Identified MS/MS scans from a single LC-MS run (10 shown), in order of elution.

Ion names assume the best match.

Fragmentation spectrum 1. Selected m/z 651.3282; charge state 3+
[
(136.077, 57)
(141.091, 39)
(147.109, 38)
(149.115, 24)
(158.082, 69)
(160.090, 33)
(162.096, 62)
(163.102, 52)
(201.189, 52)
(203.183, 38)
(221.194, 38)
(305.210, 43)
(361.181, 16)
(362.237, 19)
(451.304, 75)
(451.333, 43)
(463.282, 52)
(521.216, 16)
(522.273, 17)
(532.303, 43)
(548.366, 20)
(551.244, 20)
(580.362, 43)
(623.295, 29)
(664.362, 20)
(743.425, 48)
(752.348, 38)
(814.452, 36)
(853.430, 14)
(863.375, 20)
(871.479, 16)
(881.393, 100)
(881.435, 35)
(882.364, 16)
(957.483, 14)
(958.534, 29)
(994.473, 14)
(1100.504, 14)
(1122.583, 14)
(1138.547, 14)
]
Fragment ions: 881.393 = b5, 136.077 = imm Y, 463.282 = b2, 743.425 = y3, 305.210 = tag ion, 580.362 = y2, 752.348 = b4, 814.452 = y4, 863.375 = b5-18, 362.237 = b1, 871.479 = y5, 994.473 = b6, 1138.547 = b8
Peptide: [+304.2054]-GTC[+57.0215]EEISGAYEK[+304.2054]
Match confidence: 99%
Not ruled out: none found

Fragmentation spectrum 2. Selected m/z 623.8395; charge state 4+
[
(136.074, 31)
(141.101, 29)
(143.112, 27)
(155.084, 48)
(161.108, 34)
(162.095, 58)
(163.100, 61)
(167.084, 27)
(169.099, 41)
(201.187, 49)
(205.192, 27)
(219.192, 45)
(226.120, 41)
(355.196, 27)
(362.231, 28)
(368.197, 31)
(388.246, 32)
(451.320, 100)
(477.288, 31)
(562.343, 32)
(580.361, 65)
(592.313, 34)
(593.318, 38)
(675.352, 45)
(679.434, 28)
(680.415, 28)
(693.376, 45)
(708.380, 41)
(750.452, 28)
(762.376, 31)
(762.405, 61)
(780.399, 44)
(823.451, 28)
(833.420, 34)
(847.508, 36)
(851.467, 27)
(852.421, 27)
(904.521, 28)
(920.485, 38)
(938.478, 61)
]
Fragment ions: 451.320 = y1, 580.361 = y2, 762.405 = b5-18, 938.478 = b7, 693.376 = b4, 675.352 = b4-18, 780.399 = b5, 169.099 = internal PA, 847.508 = y5, 592.313 = b3, 833.420 = b6-18, 562.343 = y2-18, 477.288 = b2, 141.101 = internal PA-28, 679.434 = y3, 750.452 = y4, 355.196 = internal PSVA
Peptide: [+304.2054]-TADTSASPSVAAGPAGPAVEK[+304.2054]
Match confidence: 99%
Not ruled out: none found

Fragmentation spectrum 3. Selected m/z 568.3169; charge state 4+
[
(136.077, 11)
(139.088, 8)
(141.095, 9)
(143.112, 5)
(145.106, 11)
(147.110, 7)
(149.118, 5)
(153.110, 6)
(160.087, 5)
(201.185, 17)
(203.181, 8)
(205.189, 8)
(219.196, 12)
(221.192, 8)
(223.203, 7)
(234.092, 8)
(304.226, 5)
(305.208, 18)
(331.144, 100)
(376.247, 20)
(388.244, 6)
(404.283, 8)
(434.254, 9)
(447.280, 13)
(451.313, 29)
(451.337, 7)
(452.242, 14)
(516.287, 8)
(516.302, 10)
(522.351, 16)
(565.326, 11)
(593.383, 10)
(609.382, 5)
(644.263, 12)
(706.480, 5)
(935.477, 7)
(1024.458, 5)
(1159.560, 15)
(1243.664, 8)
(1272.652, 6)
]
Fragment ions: 451.313 = y1, 305.208 = tag ion, 522.351 = y2, 452.242 = b1, 565.326 = b2, 593.383 = y3, 935.477 = b6, 706.480 = y4
Peptide: [+304.2054]-M[+15.9949]IAQGNLSNTDVLAAK[+304.2054]
Match confidence: 90%
Not ruled out: none found

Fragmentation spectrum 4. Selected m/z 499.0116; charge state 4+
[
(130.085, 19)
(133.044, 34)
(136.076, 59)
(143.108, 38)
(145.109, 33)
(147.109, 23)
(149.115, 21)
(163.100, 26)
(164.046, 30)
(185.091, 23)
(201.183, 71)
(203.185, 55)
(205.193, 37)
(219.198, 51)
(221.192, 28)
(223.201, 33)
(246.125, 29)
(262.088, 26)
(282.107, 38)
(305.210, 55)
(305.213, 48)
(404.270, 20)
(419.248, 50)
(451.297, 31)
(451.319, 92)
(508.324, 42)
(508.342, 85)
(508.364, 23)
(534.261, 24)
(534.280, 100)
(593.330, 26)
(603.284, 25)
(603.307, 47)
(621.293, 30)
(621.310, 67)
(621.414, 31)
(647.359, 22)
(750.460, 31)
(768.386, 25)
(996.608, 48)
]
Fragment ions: 534.280 = b2, 451.319 = y1, 508.342 = y2, 621.310 = b3, 305.210 = tag ion, 419.248 = b1, 603.307 = b3-18, 133.044 = imm C(cam), 621.414 = y3, 750.460 = y4, 593.330 = a3, 768.386 = b4
Peptide: [+304.2054]-NDSFTTC[+57.0215]IELGK[+304.2054]
Match confidence: 99%
Not ruled out: none found

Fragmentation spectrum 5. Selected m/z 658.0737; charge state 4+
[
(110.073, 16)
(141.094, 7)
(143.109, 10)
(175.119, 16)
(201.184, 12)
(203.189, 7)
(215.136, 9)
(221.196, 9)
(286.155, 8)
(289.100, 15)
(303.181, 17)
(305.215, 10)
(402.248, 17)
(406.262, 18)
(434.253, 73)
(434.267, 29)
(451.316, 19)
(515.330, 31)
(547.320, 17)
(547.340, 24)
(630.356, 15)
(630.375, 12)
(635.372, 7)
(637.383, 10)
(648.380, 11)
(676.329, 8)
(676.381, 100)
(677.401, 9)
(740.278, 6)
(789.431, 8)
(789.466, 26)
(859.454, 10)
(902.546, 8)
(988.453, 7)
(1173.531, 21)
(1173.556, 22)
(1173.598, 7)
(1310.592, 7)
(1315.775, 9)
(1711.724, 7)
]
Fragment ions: 676.381 = b3, 434.253 = b1, 515.330 = y4, 789.466 = b4, 547.340 = b2, 1173.556 = y10, 406.262 = a1, 402.248 = y3, 303.181 = y2, 110.073 = imm H, 175.119 = y1, 630.356 = y5, 648.380 = a3, 305.215 = tag ion, 286.155 = y2-17, 902.546 = b5, 1173.598 = b7-17, 988.453 = y8, 1310.592 = y11
Peptide: [+304.2054]-EIELLC[+57.0215]QEHGQENDDLVQR
Match confidence: 99%
Not ruled out: none found

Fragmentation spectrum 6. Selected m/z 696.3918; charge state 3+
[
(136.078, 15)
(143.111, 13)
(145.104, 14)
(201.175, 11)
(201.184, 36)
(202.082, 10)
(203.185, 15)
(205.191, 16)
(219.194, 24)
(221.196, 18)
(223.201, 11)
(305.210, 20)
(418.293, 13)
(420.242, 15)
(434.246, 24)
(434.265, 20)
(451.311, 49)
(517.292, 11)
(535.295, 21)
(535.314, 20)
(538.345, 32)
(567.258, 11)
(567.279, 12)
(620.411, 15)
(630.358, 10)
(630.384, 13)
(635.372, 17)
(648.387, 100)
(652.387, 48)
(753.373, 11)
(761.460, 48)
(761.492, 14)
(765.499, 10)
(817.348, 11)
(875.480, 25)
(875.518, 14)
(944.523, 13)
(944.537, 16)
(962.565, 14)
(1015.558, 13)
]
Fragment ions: 648.387 = b3, 451.311 = y1, 652.387 = y3, 761.460 = b4, 538.345 = y2, 434.246 = b1, 535.295 = b2, 305.210 = tag ion, 635.372 = y3-17, 944.537 = b6-18, 875.518 = b5, 962.565 = b6, 1015.558 = b7-18, 630.384 = b3-18, 517.292 = b2-18, 202.082 = internal NS
Peptide: [+304.2054]-ETLLNSATTSLNSK[+304.2054]
Match confidence: 99%
Not ruled out: none found

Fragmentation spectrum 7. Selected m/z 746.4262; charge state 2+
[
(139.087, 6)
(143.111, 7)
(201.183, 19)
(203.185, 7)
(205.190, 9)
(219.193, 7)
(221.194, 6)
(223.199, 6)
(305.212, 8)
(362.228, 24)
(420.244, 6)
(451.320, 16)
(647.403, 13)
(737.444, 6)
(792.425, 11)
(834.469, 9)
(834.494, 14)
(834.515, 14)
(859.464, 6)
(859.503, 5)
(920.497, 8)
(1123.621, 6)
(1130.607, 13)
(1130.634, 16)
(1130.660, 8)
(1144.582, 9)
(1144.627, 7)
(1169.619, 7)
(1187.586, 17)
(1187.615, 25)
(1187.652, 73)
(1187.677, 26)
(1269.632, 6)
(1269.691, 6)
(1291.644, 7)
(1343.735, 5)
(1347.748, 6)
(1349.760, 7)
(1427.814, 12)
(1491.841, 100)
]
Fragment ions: 362.228 = b1, 1130.634 = y10, 792.425 = y7, 920.497 = y8, 305.212 = tag ion
Peptide: [+304.2054]-GPLQSVQVFGR
Match confidence: 90%
Not ruled out: none found

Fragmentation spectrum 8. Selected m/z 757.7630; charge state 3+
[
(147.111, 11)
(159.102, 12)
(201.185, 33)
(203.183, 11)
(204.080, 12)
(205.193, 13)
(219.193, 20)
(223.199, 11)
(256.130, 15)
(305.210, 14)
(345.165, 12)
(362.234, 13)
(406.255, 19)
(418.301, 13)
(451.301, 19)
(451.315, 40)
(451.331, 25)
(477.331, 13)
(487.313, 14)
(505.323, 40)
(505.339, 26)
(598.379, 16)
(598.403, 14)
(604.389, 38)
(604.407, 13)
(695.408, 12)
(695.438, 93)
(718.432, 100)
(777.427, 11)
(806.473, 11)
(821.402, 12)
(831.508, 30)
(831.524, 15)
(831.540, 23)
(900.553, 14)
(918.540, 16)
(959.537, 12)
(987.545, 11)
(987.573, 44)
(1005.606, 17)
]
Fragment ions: 718.432 = b4, 695.438 = y3, 987.573 = b7-18, 505.323 = b2, 451.315 = y1, 604.389 = b3, 831.508 = b5, 406.255 = b1, 918.540 = b6, 598.379 = y2, 487.313 = b2-18, 305.210 = tag ion, 477.331 = a2, 777.427 = y11^2
Peptide: [+304.2054]-TVVNISSVC[+57.0215]ALQPFK[+304.2054]
Match confidence: 99%
Not ruled out: none found

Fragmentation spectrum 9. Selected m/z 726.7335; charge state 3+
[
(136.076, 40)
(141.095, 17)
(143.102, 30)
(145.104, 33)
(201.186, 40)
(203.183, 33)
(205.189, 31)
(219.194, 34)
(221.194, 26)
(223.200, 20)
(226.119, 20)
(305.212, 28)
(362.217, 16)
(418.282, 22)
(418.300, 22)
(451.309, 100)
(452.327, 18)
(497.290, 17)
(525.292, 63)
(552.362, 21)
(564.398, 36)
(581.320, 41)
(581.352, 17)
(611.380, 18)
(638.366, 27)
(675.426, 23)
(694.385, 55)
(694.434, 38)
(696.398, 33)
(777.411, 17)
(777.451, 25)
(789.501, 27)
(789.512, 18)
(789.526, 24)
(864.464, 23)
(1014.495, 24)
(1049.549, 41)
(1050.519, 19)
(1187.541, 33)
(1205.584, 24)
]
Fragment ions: 581.320 = b2, 136.076 = imm Y, 564.398 = y2, 305.212 = tag ion, 777.451 = b4-18, 1205.584 = b7, 675.426 = y3-17, 789.512 = y4
Peptide: [+304.2054]-FELTC[+57.0215]YSLAPQIK[+304.2054]
Match confidence: 90%
Not ruled out: none found

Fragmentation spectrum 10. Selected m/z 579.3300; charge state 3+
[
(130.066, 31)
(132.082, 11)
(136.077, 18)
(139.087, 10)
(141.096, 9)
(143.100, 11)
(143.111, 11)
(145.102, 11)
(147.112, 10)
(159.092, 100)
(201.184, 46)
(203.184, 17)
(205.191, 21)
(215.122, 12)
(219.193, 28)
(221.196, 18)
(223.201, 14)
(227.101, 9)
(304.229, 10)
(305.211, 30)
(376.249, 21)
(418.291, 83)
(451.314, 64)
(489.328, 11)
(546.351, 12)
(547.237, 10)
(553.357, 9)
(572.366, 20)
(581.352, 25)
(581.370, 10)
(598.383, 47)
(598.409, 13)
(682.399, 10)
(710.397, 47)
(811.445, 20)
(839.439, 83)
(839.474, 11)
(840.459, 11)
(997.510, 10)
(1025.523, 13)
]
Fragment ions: 159.092 = imm W, 418.291 = b1, 839.439 = b4, 451.314 = y1, 710.397 = b3, 598.383 = y2, 305.211 = tag ion, 581.352 = b2, 811.445 = a4, 136.077 = imm Y, 1025.523 = b5, 682.399 = a3, 553.357 = a2
Peptide: [+304.2054]-LYEEWLFK[+304.2054]
Match confidence: 99%
Not ruled out: none found

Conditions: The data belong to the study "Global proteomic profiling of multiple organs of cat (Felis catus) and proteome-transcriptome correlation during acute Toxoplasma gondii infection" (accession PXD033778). Sampled organism(s): Felis catus. Experimental condition: time: 7 days post-infection. The enzyme used for digestion was trypsin. Instrument | TripleTOF 5600.